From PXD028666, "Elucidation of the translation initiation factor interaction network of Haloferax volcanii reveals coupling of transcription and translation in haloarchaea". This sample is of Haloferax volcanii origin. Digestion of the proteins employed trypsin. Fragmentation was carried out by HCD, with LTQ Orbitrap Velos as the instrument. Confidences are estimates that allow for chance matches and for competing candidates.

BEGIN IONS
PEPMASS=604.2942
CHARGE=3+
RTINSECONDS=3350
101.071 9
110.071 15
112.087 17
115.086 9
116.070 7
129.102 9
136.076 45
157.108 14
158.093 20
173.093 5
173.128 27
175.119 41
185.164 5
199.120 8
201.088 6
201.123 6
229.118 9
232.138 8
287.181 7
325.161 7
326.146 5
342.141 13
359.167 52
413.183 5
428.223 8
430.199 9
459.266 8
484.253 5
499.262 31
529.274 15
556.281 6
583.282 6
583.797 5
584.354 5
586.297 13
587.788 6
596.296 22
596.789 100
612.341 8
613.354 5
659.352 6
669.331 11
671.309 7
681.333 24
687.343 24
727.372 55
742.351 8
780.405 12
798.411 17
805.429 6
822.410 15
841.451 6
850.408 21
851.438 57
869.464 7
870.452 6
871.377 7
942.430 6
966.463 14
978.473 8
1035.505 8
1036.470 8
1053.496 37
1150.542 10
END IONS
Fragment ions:
m/z 175.119: y1 +R
m/z 459.266: y5
m/z 556.281: y6 +D(-h2o)
m/z 671.309: y7 +D
m/z 742.351: y8 +A
m/z 871.377: y9 +E
m/z 942.430: y10 +A
m/z 428.223: b4
m/z 499.262: b5 +A
m/z 612.341: b6 +I
m/z 727.372: b7 +D
m/z 798.411: b8 +A
m/z 869.464: b9 +A
m/z 157.108: y1-H2O
m/z 158.093: y1-NH3
m/z 780.405: b8-H2O
m/z 851.438: b9-H2O
m/z 584.354: a6
m/z 841.451: a9
m/z 112.087: R-NH3 immonium
Suggested sequence: RAEAAIDAAAEADD(-h2o)AAAAR, moderate; else RAEAAIDAAAEAD(-h2o)DAAAAR, very weak
The site of the modification is ambiguous.
Precursor neutral mass: 1809.861 Da